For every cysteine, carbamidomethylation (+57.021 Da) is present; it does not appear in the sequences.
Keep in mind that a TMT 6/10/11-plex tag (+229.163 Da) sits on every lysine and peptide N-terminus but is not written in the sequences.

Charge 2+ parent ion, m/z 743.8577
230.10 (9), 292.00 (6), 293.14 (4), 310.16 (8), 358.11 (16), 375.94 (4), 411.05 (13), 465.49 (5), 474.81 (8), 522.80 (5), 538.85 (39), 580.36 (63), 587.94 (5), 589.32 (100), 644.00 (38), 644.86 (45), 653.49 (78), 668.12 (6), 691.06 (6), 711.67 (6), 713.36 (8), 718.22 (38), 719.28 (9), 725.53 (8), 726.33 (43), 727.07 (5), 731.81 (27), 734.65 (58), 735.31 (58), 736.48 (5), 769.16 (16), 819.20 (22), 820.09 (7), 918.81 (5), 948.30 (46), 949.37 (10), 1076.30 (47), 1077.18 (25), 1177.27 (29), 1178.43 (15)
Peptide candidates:
1. QSCITEQTQY [99%]
Formula: C59[13C]4H100N15[15N]O23S
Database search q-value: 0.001
Order not fixed by the main ion series: S2-I4, Q9-Y10
Fragment assignments:
734.65  precursor-H2O++
1076.30  b7
948.30  b6
718.22  b4
1177.27  b8
1077.18  b7 isotope
819.20  b5
769.16  y6
358.11  b1
1178.43  b8 isotope
411.05  y3
949.37  b6 isotope
719.28  b4 isotope
310.16  y2
820.09  b5 isotope
668.12  y5
292.00  y2-H2O

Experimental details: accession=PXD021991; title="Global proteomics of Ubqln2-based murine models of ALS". The study's record names Homo sapiens and Mus musculus. Conditions of this sample: material: hippocampus; tmt channels: Ubqln2 knockout and wild type littermates mixed; method: TMT10-plex SPS-MS3, Orbitrap Fusion; fraction: 7. Cleaved with trypsin. These are CID spectra. Expect fragment mass errors of up to 0.5 m/z.